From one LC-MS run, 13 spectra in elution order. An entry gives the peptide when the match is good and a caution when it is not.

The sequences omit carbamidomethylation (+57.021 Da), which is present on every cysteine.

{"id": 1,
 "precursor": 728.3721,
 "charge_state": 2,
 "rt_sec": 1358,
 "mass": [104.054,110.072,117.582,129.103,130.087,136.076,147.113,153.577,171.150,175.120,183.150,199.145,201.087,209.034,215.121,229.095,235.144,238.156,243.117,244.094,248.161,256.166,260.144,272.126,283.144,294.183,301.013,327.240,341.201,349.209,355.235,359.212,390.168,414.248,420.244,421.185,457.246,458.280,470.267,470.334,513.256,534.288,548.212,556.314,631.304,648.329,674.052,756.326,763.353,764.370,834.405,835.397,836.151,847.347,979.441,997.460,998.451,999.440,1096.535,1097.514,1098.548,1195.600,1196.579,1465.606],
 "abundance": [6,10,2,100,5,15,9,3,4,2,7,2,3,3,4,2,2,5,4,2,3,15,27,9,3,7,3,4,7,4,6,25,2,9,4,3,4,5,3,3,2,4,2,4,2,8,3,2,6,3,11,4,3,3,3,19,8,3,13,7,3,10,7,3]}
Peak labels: 147.113 (y1); 248.161 (y2); 349.209 (y3); 420.244 (y4); 534.288 (y5); 648.329 (y6); 763.353 (y7); 834.405 (y8); 997.460 (y9); 1096.535 (y10); 1195.600 (y11); 260.144 (b2); 359.212 (b3); 458.280 (b4); 129.103 (y1-H2O); 130.087 (y1-NH3); 631.304 (y6-NH3); 979.441 (y9-H2O); 243.117 (b2-NH3); 341.201 (b3-H2O); 171.150 (int(VV-CO)); 199.145 (int(VV)); 229.095 (int(NN)); 327.240 (int(KVV)); 104.054 (imm(M)); 136.076 (imm(Y))
Putative peptide: MKVVYADNNATTK with an M+1 precursor (prob. 0.99)
Theoretical neutral mass: 1453.7235 Da

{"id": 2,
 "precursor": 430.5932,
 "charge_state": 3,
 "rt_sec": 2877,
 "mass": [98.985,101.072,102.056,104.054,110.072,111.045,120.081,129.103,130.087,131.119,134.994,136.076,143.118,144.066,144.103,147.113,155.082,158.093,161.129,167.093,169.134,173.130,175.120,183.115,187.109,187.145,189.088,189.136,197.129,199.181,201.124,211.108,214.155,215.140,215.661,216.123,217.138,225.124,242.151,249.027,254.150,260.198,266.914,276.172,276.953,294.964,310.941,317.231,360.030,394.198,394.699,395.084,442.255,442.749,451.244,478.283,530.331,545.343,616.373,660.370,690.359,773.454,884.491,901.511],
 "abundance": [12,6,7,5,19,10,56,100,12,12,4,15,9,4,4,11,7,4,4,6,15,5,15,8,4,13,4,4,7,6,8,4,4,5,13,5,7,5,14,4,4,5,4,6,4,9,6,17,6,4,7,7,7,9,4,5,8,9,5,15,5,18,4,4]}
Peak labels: 175.120 (y1); 317.231 (y2); 215.661 (y3 2+); 545.343 (y4); 660.370 (y5); 773.454 (y6); 901.511 (y7); 276.172 (b2); 158.093 (y1-NH3); 884.491 (y7-NH3); 442.255 (y7-H2O 2+); 442.749 (y7-NH3 2+); 101.072 (imm(Q)); 120.081 (imm(F))
Putative peptide: FKLQIDDIK[+14.0157]R (prob. 0.85)
Theoretical neutral mass: 1288.7503 Da; Organism: Kuenenia stuttgartiensis

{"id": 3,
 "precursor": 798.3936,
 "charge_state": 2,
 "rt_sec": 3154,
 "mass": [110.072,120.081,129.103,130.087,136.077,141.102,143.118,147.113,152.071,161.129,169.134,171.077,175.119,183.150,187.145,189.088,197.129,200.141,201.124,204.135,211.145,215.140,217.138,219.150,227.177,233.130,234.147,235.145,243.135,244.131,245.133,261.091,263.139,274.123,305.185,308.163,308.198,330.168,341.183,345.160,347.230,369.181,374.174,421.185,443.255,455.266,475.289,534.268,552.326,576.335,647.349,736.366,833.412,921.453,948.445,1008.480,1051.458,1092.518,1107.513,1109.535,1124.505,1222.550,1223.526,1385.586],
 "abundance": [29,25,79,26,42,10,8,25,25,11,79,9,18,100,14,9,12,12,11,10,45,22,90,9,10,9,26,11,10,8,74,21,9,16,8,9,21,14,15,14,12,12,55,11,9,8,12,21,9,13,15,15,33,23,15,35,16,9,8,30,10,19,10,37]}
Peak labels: 147.113 (y1); 234.147 (y2); 347.230 (y3); 475.289 (y4); 576.335 (y5); 736.366 (y6); 921.453 (y8); 1008.480 (y9); 1109.535 (y10); 245.133 (b2); 374.174 (b3); 129.103 (y1-H2O); 130.087 (y1-NH3); 1092.518 (y10-NH3); 217.138 (a2)
Putative peptide: LMELTSGQCTQLSK (prob. 0.99)
Theoretical neutral mass: 1594.7695 Da; Organism: Kuenenia stuttgartiensis; Peptide ends: one end was not made by the enzyme

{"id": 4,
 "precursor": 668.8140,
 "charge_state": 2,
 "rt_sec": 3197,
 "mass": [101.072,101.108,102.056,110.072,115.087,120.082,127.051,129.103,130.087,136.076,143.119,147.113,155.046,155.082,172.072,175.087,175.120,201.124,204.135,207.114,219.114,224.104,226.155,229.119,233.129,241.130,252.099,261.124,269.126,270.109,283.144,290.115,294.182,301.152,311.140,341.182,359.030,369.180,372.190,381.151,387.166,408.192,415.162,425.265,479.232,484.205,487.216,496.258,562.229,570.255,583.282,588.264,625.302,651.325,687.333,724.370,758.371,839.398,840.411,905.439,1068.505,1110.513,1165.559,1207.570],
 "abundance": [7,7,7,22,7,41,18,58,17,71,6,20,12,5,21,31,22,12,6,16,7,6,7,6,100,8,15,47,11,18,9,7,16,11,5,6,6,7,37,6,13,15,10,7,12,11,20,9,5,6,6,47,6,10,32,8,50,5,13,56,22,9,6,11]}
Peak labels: 147.113 (y1); 204.135 (y2); 301.152 (y3); 372.190 (y4); 487.216 (y5); 588.264 (y6); 687.333 (y7); 758.371 (y8); 905.439 (y9); 1068.505 (y10); 1165.559 (y11); 583.282 (y11 2+); 172.072 (b2); 269.126 (b3); 129.103 (y1-H2O); 130.087 (y1-NH3); 283.144 (y3-H2O); 570.255 (y6-H2O); 155.046 (b2-NH3); 252.099 (b3-NH3); 415.162 (b4-NH3); 562.229 (b5-NH3); 241.130 (a3); 201.124 (int(VT)); 219.114 (int(FA)); 233.129 (int(PY-CO)); 261.124 (int(PY)); 311.140 (int(YF)); 408.192 (int(PYF)); 479.232 (int(PYFA)); 101.108 (imm(K)); 120.082 (imm(F)); 136.076 (imm(Y))
Putative peptide: GNPYFAVTDAD[-18.0106]GK (prob. 0.90)
Theoretical neutral mass: 1335.6095 Da

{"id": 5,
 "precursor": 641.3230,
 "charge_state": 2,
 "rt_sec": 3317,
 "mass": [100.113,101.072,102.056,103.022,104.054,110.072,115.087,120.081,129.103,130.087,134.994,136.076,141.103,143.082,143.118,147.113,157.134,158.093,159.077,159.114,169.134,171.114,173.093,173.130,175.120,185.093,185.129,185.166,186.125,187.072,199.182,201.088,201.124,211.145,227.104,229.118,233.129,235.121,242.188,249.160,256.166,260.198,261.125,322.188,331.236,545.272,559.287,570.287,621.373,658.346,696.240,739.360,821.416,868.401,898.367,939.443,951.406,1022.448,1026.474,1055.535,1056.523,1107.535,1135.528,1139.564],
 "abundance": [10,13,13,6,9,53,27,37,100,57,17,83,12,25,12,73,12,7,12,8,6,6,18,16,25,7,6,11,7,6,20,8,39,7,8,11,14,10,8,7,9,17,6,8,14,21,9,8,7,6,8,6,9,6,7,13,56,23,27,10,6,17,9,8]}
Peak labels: 147.113 (y1); 260.198 (y2); 331.236 (y3); 739.360 (y7); 868.401 (y8); 939.443 (y9); 1026.474 (y10); 1139.564 (y11); 570.287 (y11 2+); 143.082 (b2); 256.166 (b3); 951.406 (b10); 1022.448 (b11); 1135.528 (b12); 129.103 (y1-H2O); 130.087 (y1-NH3); 242.188 (y2-H2O); 115.087 (a2); 1107.535 (a12); 102.056 (imm(E))
Putative peptide: AALSAEEAADALK + a sodium ion in place of a proton (+21.982 Da) (site open) (prob. 0.90)

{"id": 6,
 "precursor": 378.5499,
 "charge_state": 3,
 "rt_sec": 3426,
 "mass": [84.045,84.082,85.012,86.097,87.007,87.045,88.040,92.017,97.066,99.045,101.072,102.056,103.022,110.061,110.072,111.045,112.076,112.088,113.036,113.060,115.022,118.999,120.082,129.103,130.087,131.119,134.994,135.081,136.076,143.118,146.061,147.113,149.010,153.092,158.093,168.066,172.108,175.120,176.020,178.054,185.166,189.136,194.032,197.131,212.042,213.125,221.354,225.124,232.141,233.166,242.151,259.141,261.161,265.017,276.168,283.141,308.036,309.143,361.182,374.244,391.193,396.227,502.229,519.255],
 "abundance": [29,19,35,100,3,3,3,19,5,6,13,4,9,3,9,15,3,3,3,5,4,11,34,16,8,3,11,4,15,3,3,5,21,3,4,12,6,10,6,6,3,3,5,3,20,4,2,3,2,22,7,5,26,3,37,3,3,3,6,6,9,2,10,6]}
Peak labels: 189.136 (y1); 276.168 (y2); 391.193 (y3); 519.255 (y4); 261.161 (b2); 374.244 (b3); 172.108 (y1-NH3); 259.141 (y2-NH3); 502.229 (y4-NH3); 233.166 (a2); 84.045 (imm(Q-NH3)); 86.097 (imm(L/I)); 88.040 (imm(D)); 101.072 (imm(Q)); 120.082 (imm(F))
Putative peptide: IFIQLQDSR[+14.0157] (prob. 0.85)
Theoretical neutral mass: 1132.6241 Da

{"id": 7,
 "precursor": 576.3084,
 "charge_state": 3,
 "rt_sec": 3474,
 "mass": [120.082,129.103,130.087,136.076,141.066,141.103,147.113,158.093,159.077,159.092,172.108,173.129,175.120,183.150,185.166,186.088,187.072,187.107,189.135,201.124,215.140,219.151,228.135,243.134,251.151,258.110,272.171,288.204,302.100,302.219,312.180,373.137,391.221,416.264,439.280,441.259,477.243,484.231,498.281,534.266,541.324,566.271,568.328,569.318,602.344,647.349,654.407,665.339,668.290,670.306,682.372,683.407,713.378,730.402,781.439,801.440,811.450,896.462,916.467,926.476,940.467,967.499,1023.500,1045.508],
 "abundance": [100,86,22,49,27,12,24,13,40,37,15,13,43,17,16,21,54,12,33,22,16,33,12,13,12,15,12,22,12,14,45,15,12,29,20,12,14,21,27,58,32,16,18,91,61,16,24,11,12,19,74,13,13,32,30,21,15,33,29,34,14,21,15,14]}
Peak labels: 189.135 (y1); 288.204 (y2); 416.264 (y3); 602.344 (y4); 730.402 (y5); 801.440 (y6); 916.467 (y7); 1045.508 (y8); 441.259 (b4); 498.281 (b5); 569.318 (b6); 811.450 (b8); 926.476 (b9); 172.108 (y1-NH3); 713.378 (y5-NH3); 541.324 (a6); 228.135 (int(VGA)); 159.092 (imm(W))
Putative peptide: RGQVGALEDAQWQVR[+14.0157] (prob. 0.85)
Theoretical neutral mass: 1725.8911 Da; Organism: Kuenenia stuttgartiensis

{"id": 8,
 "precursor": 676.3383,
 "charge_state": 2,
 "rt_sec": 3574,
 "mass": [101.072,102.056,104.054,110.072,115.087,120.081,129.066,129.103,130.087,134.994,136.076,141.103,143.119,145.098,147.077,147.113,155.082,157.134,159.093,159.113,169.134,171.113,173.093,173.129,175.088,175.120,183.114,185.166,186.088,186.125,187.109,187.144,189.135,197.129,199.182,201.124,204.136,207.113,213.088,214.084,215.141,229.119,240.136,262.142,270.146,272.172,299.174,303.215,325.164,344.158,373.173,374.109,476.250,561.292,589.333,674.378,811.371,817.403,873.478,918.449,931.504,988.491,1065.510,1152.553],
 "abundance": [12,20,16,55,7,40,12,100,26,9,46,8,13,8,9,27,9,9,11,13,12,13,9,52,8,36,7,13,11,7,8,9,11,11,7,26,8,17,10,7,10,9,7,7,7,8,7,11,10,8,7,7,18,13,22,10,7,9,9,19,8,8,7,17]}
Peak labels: 147.113 (y1); 262.142 (y2); 561.292 (y5); 674.378 (y6); 931.504 (y9); 129.103 (y1-H2O); 130.087 (y1-NH3); 373.173 (y3-H2O); 214.084 (b3-H2O); 147.077 (a2); 102.056 (imm(E)); 104.054 (imm(M))
Putative peptide: SSGGMASVIGLEDK with an M+1 precursor (prob. 0.85)
Theoretical neutral mass: 1349.6497 Da; Organism: Kuenenia stuttgartiensis

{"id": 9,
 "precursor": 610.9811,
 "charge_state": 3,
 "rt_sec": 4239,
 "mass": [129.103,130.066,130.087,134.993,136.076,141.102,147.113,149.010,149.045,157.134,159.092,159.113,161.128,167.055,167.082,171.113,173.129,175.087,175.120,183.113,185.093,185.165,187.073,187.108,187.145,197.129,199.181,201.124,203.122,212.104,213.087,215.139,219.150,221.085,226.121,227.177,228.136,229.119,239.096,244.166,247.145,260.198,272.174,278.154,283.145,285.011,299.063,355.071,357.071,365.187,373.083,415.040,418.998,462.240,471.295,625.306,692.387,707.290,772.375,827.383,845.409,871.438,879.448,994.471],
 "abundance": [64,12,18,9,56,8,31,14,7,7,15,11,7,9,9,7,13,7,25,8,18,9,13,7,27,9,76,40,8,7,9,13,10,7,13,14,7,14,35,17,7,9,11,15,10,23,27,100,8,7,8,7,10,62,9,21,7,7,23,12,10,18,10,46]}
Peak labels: 147.113 (y1); 278.154 (y2); 365.187 (y3); 462.240 (y4); 625.306 (y5); 772.375 (y6); 871.438 (y7); 845.409 (b9); 129.103 (y1-H2O); 130.087 (y1-NH3); 187.108 (a2); 136.076 (imm(Y))
Putative peptide: VDKN[+0.9840]GSVGSIVFYPSMK with an M+2 precursor (prob. 0.90)
Theoretical neutral mass: 1827.9077 Da; Organism: Kuenenia stuttgartiensis

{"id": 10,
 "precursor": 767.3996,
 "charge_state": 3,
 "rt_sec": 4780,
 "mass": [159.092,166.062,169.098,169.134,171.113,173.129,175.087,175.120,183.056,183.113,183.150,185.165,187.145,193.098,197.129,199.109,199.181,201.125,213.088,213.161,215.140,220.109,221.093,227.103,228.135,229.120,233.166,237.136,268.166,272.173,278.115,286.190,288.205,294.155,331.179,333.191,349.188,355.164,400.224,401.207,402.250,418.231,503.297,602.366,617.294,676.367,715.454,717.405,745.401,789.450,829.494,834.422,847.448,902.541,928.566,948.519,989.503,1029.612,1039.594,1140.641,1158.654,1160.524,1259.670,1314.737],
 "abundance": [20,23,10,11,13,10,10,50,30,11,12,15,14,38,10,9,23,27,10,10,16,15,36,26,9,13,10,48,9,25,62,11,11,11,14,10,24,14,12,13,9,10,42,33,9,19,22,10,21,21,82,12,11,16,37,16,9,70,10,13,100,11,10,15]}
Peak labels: 333.191 (y3); 676.367 (y6); 789.450 (y7); 902.541 (y8); 1039.594 (y9); 1259.670 (y11); 237.136 (b2); 294.155 (b3)
Putative peptide: VHGPICTQFGYHLIEITSRA with an M+1 precursor (prob. 0.90)
Theoretical neutral mass: 2298.1579 Da; Organism: Kuenenia stuttgartiensis

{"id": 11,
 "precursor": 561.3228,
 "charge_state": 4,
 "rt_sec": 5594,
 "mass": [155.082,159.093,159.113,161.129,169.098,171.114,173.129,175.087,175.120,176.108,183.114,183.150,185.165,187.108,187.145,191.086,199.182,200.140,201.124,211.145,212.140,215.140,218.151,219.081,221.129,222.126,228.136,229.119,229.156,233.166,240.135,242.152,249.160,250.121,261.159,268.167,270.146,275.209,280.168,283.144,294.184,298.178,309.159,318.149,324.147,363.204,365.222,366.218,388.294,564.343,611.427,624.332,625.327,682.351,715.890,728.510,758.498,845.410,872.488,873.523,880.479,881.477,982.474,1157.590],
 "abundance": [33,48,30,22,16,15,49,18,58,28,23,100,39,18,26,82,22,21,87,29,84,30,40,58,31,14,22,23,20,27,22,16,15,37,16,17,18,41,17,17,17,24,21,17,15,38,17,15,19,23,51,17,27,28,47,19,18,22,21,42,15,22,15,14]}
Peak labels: 275.209 (y2); 388.294 (y3); 728.510 (y6); 564.343 (y9 2+); 715.890 (y12 2+); 872.488 (y15 2+); 187.108 (b2); 169.098 (b2-H2O); 270.146 (b3-H2O); 159.113 (a2)
Putative peptide: VSTPISLLSSEHFDLNLIKK with an M+1 precursor (prob. 0.90)
Theoretical neutral mass: 2240.2416 Da; Organism: Kuenenia stuttgartiensis

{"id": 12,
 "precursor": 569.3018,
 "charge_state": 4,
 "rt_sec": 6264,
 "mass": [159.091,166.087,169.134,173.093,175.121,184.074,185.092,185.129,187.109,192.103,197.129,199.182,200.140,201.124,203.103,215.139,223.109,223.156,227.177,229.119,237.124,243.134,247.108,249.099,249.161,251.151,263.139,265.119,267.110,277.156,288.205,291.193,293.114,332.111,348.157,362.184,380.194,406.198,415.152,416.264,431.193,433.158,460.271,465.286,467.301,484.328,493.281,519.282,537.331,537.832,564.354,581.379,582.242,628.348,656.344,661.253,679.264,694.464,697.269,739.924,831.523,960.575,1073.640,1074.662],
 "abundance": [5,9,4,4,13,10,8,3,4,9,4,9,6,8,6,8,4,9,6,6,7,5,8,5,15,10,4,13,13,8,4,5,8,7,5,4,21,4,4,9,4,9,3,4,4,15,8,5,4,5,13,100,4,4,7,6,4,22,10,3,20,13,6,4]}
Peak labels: 288.205 (y2); 484.328 (y4); 581.379 (y5); 291.193 (y5 2+); 694.464 (y6); 831.523 (y7); 416.264 (y7 2+); 960.575 (y8); 537.331 (y9 2+); 739.924 (y12 2+); 265.119 (b2); 582.242 (b5); 697.269 (b6); 467.301 (y4-NH3); 564.354 (y5-NH3); 247.108 (b2-H2O); 348.157 (b3-H2O); 679.264 (b6-H2O); 237.124 (a2); 169.134 (int(PV-CO)); 185.092 (int(TT-H2O)); 197.129 (int(PV)); 199.182 (int(II-CO)); 201.124 (int(VE-CO)); 203.103 (int(TT)); 215.139 (int(IE-CO)); 223.156 (int(HL-CO)); 227.177 (int(II)); 229.119 (int(VE)); 243.134 (int(IE)); 249.099 (int(EH-H2O)); 249.161 (int(YI-CO)); 251.151 (int(HL)); 267.110 (int(EH)); 277.156 (int(YI)); 293.114 (int(EY)); 332.111 (int(TDD)); 362.184 (int(IEH-H2O)); 380.194 (int(IEH)); 406.198 (int(EYI)); 433.158 (int(TTDD)); 493.281 (int(IIEH)); 519.282 (int(EYII))
Putative peptide: YTTTDDVEYIIEHLPPVVR[+14.0157] (prob. 0.65)

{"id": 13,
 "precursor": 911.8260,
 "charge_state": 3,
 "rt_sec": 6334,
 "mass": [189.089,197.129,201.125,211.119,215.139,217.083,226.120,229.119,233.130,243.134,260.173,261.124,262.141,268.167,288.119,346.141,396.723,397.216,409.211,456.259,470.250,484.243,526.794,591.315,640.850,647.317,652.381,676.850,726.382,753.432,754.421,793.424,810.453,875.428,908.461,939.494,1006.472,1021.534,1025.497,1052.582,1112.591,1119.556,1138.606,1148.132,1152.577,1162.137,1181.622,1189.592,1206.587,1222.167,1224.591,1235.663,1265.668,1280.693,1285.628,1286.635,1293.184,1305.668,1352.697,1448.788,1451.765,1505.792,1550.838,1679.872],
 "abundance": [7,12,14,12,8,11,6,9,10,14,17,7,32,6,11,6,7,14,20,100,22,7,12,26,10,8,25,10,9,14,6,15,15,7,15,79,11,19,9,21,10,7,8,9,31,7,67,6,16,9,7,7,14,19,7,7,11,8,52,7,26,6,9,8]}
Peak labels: 262.141 (y2); 409.211 (y3); 793.424 (y6); 397.216 (y6 2+); 908.461 (y7); 1021.534 (y8); 1152.577 (y9); 1265.668 (y10); 1352.697 (y11); 676.850 (y11 2+); 1451.765 (y12); 726.382 (y12 2+); 1550.838 (y13); 1679.872 (y14); 1138.606 (y20 2+); 456.259 (b4); 652.381 (b6); 753.432 (b7); 810.453 (b8); 939.494 (b9); 470.250 (b9 2+); 1052.582 (b10); 526.794 (b10 2+); 1181.622 (b11); 591.315 (b11 2+); 1280.693 (b12); 640.850 (b12 2+); 1112.591 (b20 2+); 1162.137 (b21 2+); 1235.663 (b22 2+); 1293.184 (b23 2+); 211.119 (b2-NH3); 396.723 (b8-H2O 2+); 1448.788 (b14-H2O); 197.129 (int(PV)); 201.125 (int(VT)); 215.139 (int(EI-CO)); 229.119 (int(ID)); 243.134 (int(EI)); 288.119 (int(TGE)); 484.243 (int(PVTGE))
Putative peptide: ARIDPVTGEIEVVSLMIDREVFDK with an M+2 precursor (prob. 0.99)
Theoretical neutral mass: 2730.4262 Da; Organism: Kuenenia stuttgartiensis

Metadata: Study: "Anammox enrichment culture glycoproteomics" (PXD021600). Species listed for the study: Candidatus Kuenenia stuttgartensis and Candidatus Brocadia sapporoensis. Sample details: material: enrichment culture biomass. The proteins underwent trypsin digestion. Spectra from Q Exactive, fragmentation method HCD.